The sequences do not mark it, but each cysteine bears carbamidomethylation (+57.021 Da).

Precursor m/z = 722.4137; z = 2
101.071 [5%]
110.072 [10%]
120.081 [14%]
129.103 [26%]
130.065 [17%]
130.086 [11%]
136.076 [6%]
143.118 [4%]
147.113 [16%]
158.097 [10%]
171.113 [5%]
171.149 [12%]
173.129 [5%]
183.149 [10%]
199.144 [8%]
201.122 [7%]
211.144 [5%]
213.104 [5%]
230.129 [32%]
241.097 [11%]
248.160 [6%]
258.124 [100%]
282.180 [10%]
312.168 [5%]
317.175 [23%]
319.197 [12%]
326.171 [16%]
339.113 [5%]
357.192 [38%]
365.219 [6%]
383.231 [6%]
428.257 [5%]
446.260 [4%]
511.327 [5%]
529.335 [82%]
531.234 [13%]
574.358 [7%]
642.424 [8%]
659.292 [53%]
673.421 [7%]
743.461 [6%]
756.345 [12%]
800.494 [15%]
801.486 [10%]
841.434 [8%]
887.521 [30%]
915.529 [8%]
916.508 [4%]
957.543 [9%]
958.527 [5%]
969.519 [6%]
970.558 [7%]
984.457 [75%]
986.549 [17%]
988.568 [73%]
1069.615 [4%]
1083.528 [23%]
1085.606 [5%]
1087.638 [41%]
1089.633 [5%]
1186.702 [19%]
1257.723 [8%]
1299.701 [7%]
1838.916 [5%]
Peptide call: WAVVTSGTLPLATK (firm, 99%)
Mods: none | Calculated monoisotopic mass: 1442.8133 Da | Error: -0.3 ppm | Explained intensity: 58% | Organism: Candida albicans | Stretches of unproven order: W1-A2, P10-L11
Annotated peaks: 129.10 y(1)-H2O; 130.09 y(1)-NH3; 143.12 int. AV-CO; 147.11 y(1); 171.11 int. AV; 171.15 int. VV-CO; 173.13 int. VT-CO; 183.15 int. LP-CO; 199.14 int. VV; 201.12 int. VT; 211.14 int. LP; 230.13 a(2); 248.16 y(2); 258.12 b(2); 282.18 int. PLA; 319.20 y(3); 357.19 b(3); 383.23 int. PLAT; 511.33 y(5)-H2O; 529.34 y(5); 642.42 y(6); 743.46 y(7); 800.49 y(8); 887.52 y(9); 970.56 y(10)-H2O; 988.57 y(10); 1087.64 y(11); 1186.70 y(12)

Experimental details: Sample: Candida albicans. Digestion was done with trypsin. The instrument in this experiment was Q Exactive.